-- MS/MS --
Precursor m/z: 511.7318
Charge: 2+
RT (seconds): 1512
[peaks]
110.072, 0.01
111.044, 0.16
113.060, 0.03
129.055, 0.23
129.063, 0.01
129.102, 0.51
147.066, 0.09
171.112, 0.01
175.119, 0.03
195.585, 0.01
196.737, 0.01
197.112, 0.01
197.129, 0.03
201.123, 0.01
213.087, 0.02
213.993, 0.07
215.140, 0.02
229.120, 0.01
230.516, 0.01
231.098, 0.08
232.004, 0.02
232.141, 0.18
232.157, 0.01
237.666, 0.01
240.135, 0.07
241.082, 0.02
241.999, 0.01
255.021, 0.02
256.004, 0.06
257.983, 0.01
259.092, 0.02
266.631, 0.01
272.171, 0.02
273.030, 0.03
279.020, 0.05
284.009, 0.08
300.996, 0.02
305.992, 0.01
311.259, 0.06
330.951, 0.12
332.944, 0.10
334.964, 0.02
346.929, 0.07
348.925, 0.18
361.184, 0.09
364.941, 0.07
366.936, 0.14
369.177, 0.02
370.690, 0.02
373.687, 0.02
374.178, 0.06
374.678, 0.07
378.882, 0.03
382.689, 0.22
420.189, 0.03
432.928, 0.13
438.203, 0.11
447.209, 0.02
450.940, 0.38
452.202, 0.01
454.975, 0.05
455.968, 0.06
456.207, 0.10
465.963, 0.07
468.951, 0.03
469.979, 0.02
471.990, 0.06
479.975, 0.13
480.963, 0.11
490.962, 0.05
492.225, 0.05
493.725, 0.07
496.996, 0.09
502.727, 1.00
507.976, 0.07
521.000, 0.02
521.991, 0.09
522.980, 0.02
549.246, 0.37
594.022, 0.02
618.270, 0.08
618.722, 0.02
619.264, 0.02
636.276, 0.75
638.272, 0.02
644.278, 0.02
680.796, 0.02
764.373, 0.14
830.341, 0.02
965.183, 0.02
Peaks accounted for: 175.119 (y1 +R) | 232.141 (y2 +G) | 361.184 (y3 +E) | 492.225 (y4 +M) | 549.246 (y5 +G) | 636.276 (y6 +S) | 764.373 (y7 +K) | 382.689 (y7^2+) | 447.209 (y8^2+ +E) | 259.092 (b2 +EE) | 618.270 (y6-18) | 373.687 (y7-18^2+) | 374.178 (y7-17^2+) | 438.203 (y8-18^2+) | 241.082 (b2-18) | 369.177 (b3-18) | 456.207 (b4-18) | 644.278 (b6-18) | 830.341 (b8-18) | 231.098 (a2) | 502.727 (parent-18^2+)
Putative peptide: EEKSGMEGR, 99%
Elemental formula: C39H67N13O17S | Mass error: -0.8 ppm | Share of listed intensity explained: 45% | Bonds covered: 8 of 8 | From protein: Troponin I, fast skeletal muscle (TNNI2, P48788) | Protein's organism: Homo sapiens | Residues whose order the peaks leave open: none

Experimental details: Taxon: Homo sapiens. Fragmentation type: HCD.